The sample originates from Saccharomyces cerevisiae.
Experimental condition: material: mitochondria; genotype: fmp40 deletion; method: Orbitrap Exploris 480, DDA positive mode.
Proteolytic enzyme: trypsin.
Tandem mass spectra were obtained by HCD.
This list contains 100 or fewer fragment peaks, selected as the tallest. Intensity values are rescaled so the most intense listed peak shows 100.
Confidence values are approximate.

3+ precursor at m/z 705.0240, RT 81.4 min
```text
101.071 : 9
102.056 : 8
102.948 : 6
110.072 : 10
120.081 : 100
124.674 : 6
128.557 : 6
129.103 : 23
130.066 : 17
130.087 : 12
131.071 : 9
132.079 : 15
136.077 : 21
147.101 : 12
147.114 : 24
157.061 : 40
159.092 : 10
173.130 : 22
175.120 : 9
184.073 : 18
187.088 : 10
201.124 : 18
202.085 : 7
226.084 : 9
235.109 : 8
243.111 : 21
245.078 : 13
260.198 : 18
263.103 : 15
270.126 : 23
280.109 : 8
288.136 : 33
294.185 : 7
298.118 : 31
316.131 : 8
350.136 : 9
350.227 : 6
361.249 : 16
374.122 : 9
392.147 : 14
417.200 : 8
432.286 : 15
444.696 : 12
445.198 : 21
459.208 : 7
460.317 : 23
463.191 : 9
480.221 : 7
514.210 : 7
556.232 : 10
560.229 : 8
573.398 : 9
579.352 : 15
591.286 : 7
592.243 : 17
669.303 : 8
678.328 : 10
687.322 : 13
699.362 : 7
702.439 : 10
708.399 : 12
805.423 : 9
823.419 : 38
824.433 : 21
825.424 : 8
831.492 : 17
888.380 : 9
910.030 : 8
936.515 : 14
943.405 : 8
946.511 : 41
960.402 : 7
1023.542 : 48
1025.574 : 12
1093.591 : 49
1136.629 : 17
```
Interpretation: NQSFDLNSAISIDEFATLK
ID confidence: firm, 99%
Chemical formula: C93H145N23O33 | Bonds covered: 12 of 18 | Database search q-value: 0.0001 | Protein match: Small ribosomal subunit protein mS42 (RSM26, P47141) | Organism: Saccharomyces cerevisiae | Measured neutral mass: 2112.050 Da
Matched peaks:
imm(Q): 101.071
imm(E): 102.056
imm(F): 120.081
y1-H2O: 129.103
y1-NH3: 130.087
y1: 147.114
b2-NH3: 226.084
b2: 243.111
y2: 260.198
internal-SFD: 350.136
y3: 361.249
internal-DEF: 392.147
y4: 432.286
internal-SIDE: 445.198
b4-H2O: 459.208
y5: 579.352
b5: 592.243
b6-H2O: 687.322
parent-NH3 3+: 699.362
y6: 708.399
y7-H2O: 805.423
y7: 823.419
b8-H2O: 888.380
y8: 936.515
b9-NH3: 960.402
y9: 1023.542
y10: 1136.629